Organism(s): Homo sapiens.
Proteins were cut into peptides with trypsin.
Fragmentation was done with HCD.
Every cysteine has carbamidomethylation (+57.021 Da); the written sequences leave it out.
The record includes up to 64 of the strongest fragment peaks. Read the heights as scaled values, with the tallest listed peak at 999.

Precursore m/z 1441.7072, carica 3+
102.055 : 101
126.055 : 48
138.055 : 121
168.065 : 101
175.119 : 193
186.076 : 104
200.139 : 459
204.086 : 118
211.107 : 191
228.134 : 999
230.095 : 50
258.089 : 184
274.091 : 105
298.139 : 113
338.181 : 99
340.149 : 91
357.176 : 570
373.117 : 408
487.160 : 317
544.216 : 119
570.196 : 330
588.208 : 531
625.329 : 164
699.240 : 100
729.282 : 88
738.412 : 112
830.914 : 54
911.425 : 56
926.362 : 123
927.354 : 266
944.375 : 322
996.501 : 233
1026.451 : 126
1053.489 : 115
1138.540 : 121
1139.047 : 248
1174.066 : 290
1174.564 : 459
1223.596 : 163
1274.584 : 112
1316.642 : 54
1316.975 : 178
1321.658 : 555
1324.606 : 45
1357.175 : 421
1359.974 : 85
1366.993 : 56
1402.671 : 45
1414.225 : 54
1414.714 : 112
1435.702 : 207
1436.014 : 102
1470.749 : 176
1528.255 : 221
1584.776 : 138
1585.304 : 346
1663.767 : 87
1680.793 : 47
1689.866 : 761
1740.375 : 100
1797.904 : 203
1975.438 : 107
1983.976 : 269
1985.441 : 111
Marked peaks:
Imm-E	102.055
y1	175.119
a2	200.139
b2-NH3	211.107
b2	228.134
int PC-CO	230.095
int PC	258.089
y2	338.181
b3-NH3	340.149
b3	357.176
int PCD	373.117
int PCDN	487.160
int PCDNT	588.208
y5	625.329
b6	729.282
y6	738.412
b8-H2O	926.362
b8-NH3	927.354
b8	944.375
y8	996.501
y17^2+	1053.489
y19^2+	1138.540
y19^2+ isotope	1139.047
y20^2+	1174.066
y20^2+ isotope	1174.564
y21^2+	1223.596
y10	1274.584
y23^2+	1321.658
y24^2+	1357.175
y11	1402.671
prec-NH3^3+	1435.702
y26^2+	1470.749
y27^2+	1528.255
y28^2+	1584.776
b15-NH3	1663.767
b15	1680.793
y30^2+	1689.866
y31^2+	1740.375
b36-H2O^2+	1983.976
Possible peptides:
1. NLEPCDNTPIIDNIAPVVAGISTEEKEKYDEEISSLYR via the M+1 peak, probability 90%
Chemical formula: C187H297N47O68S | Calculated monoisotopic mass: 4321.0948 Da | Explained intensity: 77% | Backbone bonds with an ion: 21 of 37 | Taxon: Homo sapiens